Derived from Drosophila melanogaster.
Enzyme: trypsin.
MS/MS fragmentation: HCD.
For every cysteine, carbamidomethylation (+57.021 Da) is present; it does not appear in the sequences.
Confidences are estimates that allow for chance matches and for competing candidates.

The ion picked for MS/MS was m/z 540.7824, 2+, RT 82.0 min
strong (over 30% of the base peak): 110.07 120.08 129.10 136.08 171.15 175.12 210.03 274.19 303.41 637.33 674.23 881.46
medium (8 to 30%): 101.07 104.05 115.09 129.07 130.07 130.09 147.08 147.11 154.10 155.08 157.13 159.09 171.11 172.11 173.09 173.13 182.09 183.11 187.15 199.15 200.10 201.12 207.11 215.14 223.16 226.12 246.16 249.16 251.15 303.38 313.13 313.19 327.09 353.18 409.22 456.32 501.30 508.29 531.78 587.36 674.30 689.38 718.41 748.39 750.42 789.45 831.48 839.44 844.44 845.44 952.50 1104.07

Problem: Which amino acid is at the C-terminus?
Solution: Arginine, R.

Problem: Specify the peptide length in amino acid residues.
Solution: 9 residues.

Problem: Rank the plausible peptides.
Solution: QAMIEVYAR
Probability correct: 99%

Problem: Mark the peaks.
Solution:
| m/z | ion |
|---|---|
| 101.07 | a1 |
| 104.05 | imm M |
| 136.08 | imm Y |
| 172.11 | a2 |
| 175.12 | y1 |
| 182.09 | b2-H2O |
| 200.10 | b2 |
| 246.16 | y2 |
| 313.13 | b3-H2O |
| 409.22 | y3 |
| 508.29 | y4 |
| 531.78 | prec-H2O 2+ |
| 637.33 | y5 |
| 750.42 | y6 |
| 881.46 | y7 |
| 952.50 | y8 |